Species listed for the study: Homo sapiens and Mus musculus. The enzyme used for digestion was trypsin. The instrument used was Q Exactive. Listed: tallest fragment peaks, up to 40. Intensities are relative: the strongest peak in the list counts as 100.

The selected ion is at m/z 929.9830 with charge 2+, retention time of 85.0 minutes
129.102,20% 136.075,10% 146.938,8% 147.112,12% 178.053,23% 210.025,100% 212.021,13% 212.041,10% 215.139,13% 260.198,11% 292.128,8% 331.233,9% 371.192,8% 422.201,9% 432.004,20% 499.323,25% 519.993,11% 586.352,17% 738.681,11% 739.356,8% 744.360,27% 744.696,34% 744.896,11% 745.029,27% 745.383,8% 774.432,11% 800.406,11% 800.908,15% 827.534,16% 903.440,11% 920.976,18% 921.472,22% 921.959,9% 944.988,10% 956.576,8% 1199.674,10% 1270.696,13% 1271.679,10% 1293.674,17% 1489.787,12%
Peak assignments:
129.10	y1-H2O
147.11	y1
215.14	a2
260.20	y2
331.23	y3
371.19	b3
499.32	y5
586.35	y6
744.90	y14++
800.41	y15-NH3++
800.91	y15-NH3++ isotope
827.53	y8
920.98	parent-H2O++
921.47	parent-NH3++
956.58	y9
1199.67	y11
1270.70	y12
Peptide call: ELQSMADQEKISPAALK (confidence 99%)
Chemical formula: C79H135N21O28S; Intensity explained: 37%; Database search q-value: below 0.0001; Neutral mass: 1857.951 Da